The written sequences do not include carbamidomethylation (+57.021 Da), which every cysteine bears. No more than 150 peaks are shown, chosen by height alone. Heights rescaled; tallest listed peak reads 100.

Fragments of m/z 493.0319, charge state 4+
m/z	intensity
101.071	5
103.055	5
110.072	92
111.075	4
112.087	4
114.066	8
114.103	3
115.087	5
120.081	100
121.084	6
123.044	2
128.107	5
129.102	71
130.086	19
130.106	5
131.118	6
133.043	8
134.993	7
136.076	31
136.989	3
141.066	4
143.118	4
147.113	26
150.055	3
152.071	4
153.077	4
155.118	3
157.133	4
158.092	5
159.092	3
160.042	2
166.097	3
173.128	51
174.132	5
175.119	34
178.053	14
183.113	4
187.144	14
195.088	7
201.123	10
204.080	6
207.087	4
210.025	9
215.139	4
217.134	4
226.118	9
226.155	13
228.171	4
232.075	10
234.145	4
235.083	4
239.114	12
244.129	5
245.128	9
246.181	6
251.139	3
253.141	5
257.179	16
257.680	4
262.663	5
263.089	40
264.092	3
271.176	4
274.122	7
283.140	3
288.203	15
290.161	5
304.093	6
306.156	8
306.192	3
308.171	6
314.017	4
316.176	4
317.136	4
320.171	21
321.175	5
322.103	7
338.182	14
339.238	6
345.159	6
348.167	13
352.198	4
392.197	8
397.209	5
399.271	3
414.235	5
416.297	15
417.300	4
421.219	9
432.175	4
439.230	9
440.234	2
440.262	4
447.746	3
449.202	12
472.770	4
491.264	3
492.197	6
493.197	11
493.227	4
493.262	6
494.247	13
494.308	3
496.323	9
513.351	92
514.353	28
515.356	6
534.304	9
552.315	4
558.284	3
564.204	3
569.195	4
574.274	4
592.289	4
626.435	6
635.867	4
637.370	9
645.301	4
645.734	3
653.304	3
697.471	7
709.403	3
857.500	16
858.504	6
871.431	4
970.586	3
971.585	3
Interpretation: SIHTLFGDKLCAIPKLR, 99%
Modified residues: only the fixed ones
Molecular formula: C89H149N25O23S
Mass error: +0.3 ppm
Explained intensity: 57%
Cleavages seen: 14 of 16
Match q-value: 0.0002
Neutral mass: 1968.098 Da
Residues the ladder does not order: S1-I2, G7-D8
Ion assignments: 120.081 imm. F | 110.072 imm. H | 513.351 y4 | 173.128 a2 | 175.119 y1 | 514.353 y4+i | 320.171 b3-18 | 857.500 y7 | 257.179 y4^2 | 416.297 y3 | 288.203 y2 | 187.144 int(TL-28) | 338.182 b3 | 226.155 int(PK) | 239.114 int(HT) | 232.075 int(CA) | 201.123 b2 | 439.230 b4 | 496.323 y4-17 | 421.219 b4-18 | 534.304 b5-18 | 133.043 imm. C(cam) | 697.471 y6 | 274.122 int(LC) | 345.159 int(LCA) | 858.504 y7+i | 204.080 int(CA-28) | 121.084 imm. F+i | 626.435 y5 | 515.356 y4+2i | 339.238 int(IPK) | 414.235 int(GDKL) | 158.092 y1-17 | 244.129 int(DK) | 321.175 b3-18+i | 174.132 a2+i | 257.680 y4^2+i | 183.113 b2-18 | 215.139 int(TL) | 417.300 y3+i | 352.198 int(IHT) | 552.315 b5 | 111.075 imm. H+i | 271.176 y2-17 | 112.087 imm. R-17 | 871.431 b8 | 635.867 y11^2 | 491.264 b9-18^2 | 970.586 y8 | 399.271 y3-17 | 971.585 y8+i | 709.403 y12^2 | 440.234 b4+i

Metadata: The sample derives from Rattus norvegicus. Experimental condition: method: nanoLC-MS/MS, data-dependent acquisition, label-free. Enzyme: trypsin.